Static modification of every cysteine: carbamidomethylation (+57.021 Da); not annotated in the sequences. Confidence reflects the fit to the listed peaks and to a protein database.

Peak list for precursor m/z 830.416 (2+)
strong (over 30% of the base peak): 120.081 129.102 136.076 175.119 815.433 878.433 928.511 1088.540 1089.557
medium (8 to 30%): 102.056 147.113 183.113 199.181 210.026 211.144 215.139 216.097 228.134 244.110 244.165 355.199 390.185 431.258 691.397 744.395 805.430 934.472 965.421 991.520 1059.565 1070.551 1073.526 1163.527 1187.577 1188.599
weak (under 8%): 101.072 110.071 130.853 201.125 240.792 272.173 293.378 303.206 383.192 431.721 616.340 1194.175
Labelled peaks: 175.119 is y1 +R, 616.340 is y5, 744.395 is y6 +Q, 815.433 is y7 +A, 928.511 is y8 +L, 1059.565 is y9 +M, 244.110 is b2 +GW, 101.072 is immonium Q, 102.056 is immonium E
Suggested sequence: GWTQQMLAQQIAER
Posterior probability: 0.99
Elemental formula: C71H114N22O22S | Explained intensity: 24% | Cleavages seen: 7 of 13 | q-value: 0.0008 | Neutral mass: 1658.817 Da | Order not shown by the fragments: G1-W2, T3-Q5, Q10-E13

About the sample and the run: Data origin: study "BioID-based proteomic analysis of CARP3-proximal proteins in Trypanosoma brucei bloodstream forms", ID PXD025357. The sample derives from Trypanosoma brucei. Sample conditions: material: cells; time: bloodstream form. The proteins had been digested by trypsin. Which instrument? Q Exactive. Note that fragments of known charge are reported as if singly charged.